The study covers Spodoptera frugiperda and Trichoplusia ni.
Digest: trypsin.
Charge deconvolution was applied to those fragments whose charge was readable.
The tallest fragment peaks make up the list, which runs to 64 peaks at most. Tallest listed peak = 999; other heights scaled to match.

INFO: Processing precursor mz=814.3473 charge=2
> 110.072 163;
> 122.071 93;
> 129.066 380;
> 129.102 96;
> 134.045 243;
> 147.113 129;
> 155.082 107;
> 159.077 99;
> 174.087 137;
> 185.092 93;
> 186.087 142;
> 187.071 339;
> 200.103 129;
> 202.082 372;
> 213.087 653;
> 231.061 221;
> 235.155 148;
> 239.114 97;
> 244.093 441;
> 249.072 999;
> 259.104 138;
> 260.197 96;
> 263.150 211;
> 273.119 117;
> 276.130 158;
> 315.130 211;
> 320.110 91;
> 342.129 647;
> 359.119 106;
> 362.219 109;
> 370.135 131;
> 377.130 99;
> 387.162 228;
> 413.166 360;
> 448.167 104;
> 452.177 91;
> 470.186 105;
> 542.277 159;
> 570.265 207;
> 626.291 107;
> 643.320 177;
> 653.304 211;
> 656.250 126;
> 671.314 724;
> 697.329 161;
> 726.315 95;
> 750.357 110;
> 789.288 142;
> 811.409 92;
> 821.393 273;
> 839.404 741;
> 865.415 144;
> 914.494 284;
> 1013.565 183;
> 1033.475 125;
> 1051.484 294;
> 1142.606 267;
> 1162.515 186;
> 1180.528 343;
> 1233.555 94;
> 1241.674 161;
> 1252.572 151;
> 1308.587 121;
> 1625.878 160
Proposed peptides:
1) LTW(diox)HTPAPDEAGADD: 85%
Formula: C69H98N18O28
Theoretical neutral mass: 1626.6798 Da
Protein: Heterochromatin protein 1 (LOC118274466, A0A2H1V4I1)
Species: Spodoptera frugiperda
Residues whose order the peaks leave open: L1-H4, P6-A7, P8-D9
What each peak is:
> 110.072 163 imm. H;
> 122.071 93 ?;
> 129.066 380 internal AG;
> 129.102 96 ?;
> 134.045 243 y1;
> 147.113 129 ?;
> 155.082 107 ?;
> 159.077 99 internal AD-28;
> 174.087 137 ?;
> 185.092 93 internal PD-28;
> 186.087 142 ?;
> 187.071 339 internal AD;
> 200.103 129 internal AGA;
> 202.082 372 ?;
> 213.087 653 internal PD;
> 231.061 221 y2-18;
> 235.155 148 ?;
> 239.114 97 internal HT;
> 244.093 441 internal GAD;
> 249.072 999 y2;
> 259.104 138 ?;
> 260.197 96 ?;
> 263.150 211 ?;
> 273.119 117 ?;
> 276.130 158 ?;
> 315.130 211 internal AGAD;
> 320.110 91 y3;
> 342.129 647 internal PDE;
> 359.119 106 y4-18;
> 362.219 109 ?;
> 370.135 131 ?;
> 377.130 99 y4;
> 387.162 228 ?;
> 413.166 360 internal APDE;
> 448.167 104 y5;
> 452.177 91 ?;
> 470.186 105 internal PDEAG;
> 542.277 159 ?;
> 570.265 207 b4;
> 626.291 107 b11^2;
> 643.320 177 a5;
> 653.304 211 b5-18;
> 656.250 126 ?;
> 671.314 724 b5;
> 697.329 161 ?;
> 726.315 95 ?;
> 750.357 110 b6-18;
> 789.288 142 y8;
> 811.409 92 a7;
> 821.393 273 b7-18;
> 839.404 741 b7;
> 865.415 144 ?;
> 914.494 284 ?;
> 1013.565 183 ?;
> 1033.475 125 b9-18;
> 1051.484 294 b9;
> 1142.606 267 ?;
> 1162.515 186 b10-18;
> 1180.528 343 b10;
> 1233.555 94 b11-18;
> 1241.674 161 ?;
> 1252.572 151 ?;
> 1308.587 121 b12;
> 1625.878 160 ?